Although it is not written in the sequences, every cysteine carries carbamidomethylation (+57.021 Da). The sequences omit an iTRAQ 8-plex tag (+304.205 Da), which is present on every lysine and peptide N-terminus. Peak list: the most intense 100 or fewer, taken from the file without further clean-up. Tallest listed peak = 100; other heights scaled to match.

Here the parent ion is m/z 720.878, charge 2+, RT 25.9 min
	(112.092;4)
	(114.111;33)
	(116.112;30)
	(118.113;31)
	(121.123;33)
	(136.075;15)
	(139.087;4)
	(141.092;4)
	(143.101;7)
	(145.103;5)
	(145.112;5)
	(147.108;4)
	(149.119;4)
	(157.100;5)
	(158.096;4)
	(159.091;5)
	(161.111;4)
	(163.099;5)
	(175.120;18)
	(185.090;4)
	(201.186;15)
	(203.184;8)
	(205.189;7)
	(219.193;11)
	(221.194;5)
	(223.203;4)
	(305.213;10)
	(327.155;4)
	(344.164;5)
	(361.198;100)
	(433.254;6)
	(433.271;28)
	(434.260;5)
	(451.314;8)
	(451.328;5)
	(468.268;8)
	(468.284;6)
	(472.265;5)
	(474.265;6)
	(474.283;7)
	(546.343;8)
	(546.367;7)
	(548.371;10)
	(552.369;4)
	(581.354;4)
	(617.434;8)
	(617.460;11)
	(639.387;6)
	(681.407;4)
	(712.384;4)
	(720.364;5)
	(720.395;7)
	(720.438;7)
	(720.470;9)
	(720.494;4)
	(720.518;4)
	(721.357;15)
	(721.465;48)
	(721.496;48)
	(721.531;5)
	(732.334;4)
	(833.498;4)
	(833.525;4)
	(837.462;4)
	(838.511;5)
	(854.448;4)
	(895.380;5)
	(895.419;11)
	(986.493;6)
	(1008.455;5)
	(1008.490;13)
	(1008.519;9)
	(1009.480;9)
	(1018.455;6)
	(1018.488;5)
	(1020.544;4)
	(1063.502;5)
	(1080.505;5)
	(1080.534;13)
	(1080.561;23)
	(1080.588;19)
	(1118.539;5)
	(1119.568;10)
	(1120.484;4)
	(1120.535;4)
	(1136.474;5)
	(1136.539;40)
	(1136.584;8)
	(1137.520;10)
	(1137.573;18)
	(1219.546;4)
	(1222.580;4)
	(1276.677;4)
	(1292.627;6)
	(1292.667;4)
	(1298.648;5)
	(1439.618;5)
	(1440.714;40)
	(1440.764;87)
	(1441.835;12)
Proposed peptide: QLYQQDWR
Assignment confidence: 99%
Alternatives: none found
Modifications: only the fixed ones | Molecular formula: C58[13C]7H97N18[15N]O18 | Cleavages seen: 6 of 7 | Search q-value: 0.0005 | Protein: Butyrophilin subfamily 1 member A1 (BTN1A1, A0ABI7YGU3) | Location: 304-311 | Taxon: Felis catus | Stretches of unproven order: Q5-D6
Peak assignments:
* 175.120 = y1
* 361.198 = y2
* 732.334 = y5
* 895.419 = y6
* 1008.490 = y7
* 433.271 = b1
* 837.462 = b4
* 1080.561 = b6
* 158.096 = y1-NH3
* 136.075 = Imm-Y
* 159.091 = Imm-W
* 305.213 = tag ion
* 114.111 = reporter ion
* 116.112 = reporter ion
* 118.113 = reporter ion
* 121.123 = reporter ion

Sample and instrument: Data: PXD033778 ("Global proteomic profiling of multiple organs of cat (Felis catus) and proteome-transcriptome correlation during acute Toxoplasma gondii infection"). Material from Felis catus was analysed. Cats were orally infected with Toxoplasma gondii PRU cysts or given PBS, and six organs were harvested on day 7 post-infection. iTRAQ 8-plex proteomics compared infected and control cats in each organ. Conditions of this sample: time: 7 days post-infection. Cleaved with trypsin. The experiment used TripleTOF 5600 as its mass spectrometer.